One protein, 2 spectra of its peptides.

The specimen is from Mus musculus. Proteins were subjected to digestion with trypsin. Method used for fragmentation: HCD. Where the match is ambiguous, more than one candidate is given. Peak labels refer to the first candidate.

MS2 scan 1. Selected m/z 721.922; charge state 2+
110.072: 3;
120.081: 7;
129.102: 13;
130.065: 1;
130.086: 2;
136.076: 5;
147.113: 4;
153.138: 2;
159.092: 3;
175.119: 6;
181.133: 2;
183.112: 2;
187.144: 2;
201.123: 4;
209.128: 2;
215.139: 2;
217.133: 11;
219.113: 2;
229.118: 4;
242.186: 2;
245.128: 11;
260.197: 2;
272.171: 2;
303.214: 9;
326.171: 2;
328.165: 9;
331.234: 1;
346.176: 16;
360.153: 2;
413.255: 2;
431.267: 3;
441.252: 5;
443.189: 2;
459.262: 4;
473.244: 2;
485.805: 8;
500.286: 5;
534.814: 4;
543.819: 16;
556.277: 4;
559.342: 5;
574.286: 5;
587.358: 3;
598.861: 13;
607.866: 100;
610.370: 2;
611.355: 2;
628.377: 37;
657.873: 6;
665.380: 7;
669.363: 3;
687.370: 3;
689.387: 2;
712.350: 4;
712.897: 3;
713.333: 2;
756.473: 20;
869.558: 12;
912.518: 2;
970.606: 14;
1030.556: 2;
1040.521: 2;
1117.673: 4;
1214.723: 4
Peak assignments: 147.113 (y1 +K) | 303.214 (y2 +R) | 628.377 (y5 +PLD) | 756.473 (y6 +K) | 869.558 (y7 +I) | 970.606 (y8 +T) | 485.805 (y8^2) | 1117.673 (y9 +F) | 559.342 (y9^2) | 1214.723 (y10 +P) | 607.866 (y10^2) | 665.380 (y11^2 +D) | 229.118 (b2 +LD) | 326.171 (b3 +P) | 473.244 (b4 +F) | 574.286 (b5 +T) | 687.370 (b6 +I) | 912.518 (b8 +KP) | 129.102 (y1-18) | 130.086 (y1-17) | 610.370 (y5-18) | 611.355 (y5-17) | 598.861 (y10-18^2) | 556.277 (b5-18) | 669.363 (b6-18) | 201.123 (a2) | 187.144 (int. TI-28) | 215.139 (int. TI) | 217.133 (int. PF-28) | 242.186 (int. IK) | 245.128 (int. PF) | 328.165 (int. PFT-18) | 346.176 (int. PFT) | 360.153 (int. DPF) | 459.262 (int. PFTI) | 587.358 (int. PFTIK) | 120.081 (Imm-F)
Assignment: LDPFTIKPLDRK
Estimated confidence: very strong, 99%

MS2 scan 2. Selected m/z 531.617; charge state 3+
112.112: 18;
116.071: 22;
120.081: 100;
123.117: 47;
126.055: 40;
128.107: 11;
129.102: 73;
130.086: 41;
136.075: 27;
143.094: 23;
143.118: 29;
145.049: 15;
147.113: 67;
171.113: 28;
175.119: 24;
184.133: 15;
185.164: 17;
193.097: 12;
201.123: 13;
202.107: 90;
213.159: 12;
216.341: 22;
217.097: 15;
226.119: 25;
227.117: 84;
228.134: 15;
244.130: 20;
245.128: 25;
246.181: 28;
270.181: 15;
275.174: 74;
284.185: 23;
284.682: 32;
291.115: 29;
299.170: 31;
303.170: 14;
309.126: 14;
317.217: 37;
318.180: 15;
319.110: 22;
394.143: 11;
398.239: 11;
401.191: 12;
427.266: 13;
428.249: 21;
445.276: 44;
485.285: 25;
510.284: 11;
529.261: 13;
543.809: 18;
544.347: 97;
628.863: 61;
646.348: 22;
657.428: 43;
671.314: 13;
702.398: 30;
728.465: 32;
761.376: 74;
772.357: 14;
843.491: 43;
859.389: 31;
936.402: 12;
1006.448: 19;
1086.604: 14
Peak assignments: 147.113 (y1 +K) | 246.181 (y2 +V) | 317.217 (y3 +A) | 445.276 (y4 +Q) | 544.347 (y5 +V) | 657.428 (y6 +I) | 728.465 (y7 +A) | 843.491 (y8 +D) | 1086.604 (y10 +DK) | 543.809 (y10^2) | 628.863 (y12^2 +GI) | 702.398 (y13^2 +F) | 394.143 (b3 +(ac)-M(ox)FG) | 936.402 (b8) | 129.102 (y1-18) | 130.086 (y1-17) | 427.266 (y4-18) | 428.249 (y4-17) | 319.110 (b2-18) | 309.126 (a2) | 510.284 (precursor-64^3) | 299.170 (int. VQA) | 318.180 (int. FGI) | 398.239 (int. VQAV) | 120.081 (Imm-F)
Assignment: (ac)-M(ox)FGIDKDAIVQAVK
Estimated confidence: strong, 90%

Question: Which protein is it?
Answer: Transketolase (Tkt, P40142).

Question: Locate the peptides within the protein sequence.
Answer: LDPFTIKPLDRK (532-543), MFGIDKDAIVQAVK (604-617).

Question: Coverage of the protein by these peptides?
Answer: 4% (26 of 623 residues).